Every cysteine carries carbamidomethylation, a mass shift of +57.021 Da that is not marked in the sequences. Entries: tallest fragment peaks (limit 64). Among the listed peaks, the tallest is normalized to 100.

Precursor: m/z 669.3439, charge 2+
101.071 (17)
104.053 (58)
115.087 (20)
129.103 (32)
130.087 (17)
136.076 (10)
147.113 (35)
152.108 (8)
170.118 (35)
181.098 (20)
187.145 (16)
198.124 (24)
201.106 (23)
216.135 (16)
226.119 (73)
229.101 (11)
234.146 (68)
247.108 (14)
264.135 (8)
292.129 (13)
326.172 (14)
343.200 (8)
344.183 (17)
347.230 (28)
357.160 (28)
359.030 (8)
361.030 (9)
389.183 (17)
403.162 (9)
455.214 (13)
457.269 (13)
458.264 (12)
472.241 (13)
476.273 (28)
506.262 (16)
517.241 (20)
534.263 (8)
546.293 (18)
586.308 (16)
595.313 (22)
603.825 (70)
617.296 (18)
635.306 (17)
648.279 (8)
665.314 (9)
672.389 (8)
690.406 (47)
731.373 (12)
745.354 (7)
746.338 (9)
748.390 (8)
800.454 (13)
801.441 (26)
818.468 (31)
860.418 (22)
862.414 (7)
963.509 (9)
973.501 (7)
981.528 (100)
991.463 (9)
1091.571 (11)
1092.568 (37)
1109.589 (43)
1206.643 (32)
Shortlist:
1. MPQYQK(hib)ELSK (prob. 90%)
Molecular formula: C59H96N14O19S | Monoisotopic mass: 1336.6697 Da | Error: +2.7 ppm | Protein match: Syntaxin-binding protein 1 (Stxbp1, O08599) | Residues: 334-343 | Taxon: Mus musculus | Measured neutral mass: 1336.673 Da
Ion assignments: imm(Q) (101.071), imm(M) (104.053), y1-H2O (129.103), y1-NH3 (130.087), imm(Y) (136.076), y1 (147.113), int PQ-CO (198.124), a2 (201.106), y2-H2O (216.135), int PQ (226.119), b2 (229.101), y2 (234.146), int QY-CO (264.135), int QY (292.129), int K(hib)E-H2O (326.172), int QK(hib) (343.200), int K(hib)E (344.183), y3 (347.230), b3 (357.160), int PQY (389.183), int K(hib)EL (457.269), y4-H2O (458.264), int QK(hib)E (472.241), y4 (476.273), int YQK(hib) (506.262), int PQYQ (517.241), y8-H2O^2+ (546.293), y9-NH3^2+ (595.313), y9^2+ (603.825), int YQK(hib)E (635.306), b5 (648.279), y5-H2O (672.389), y5 (690.406), int PQYQK(hib) (731.373), y6-H2O (800.454), y6-NH3 (801.441), y6 (818.468), int PQYQK(hib)E (860.418), b6 (862.414), y7-H2O (963.509), y7 (981.528), b7 (991.463), y8-H2O (1091.571), y8-NH3 (1092.568), y8 (1109.589), y9 (1206.643)

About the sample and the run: This sample is of Mus musculus origin. Peptides were produced with trypsin as the protease. MS2 spectra: HCD, acquired on Q Exactive Plus.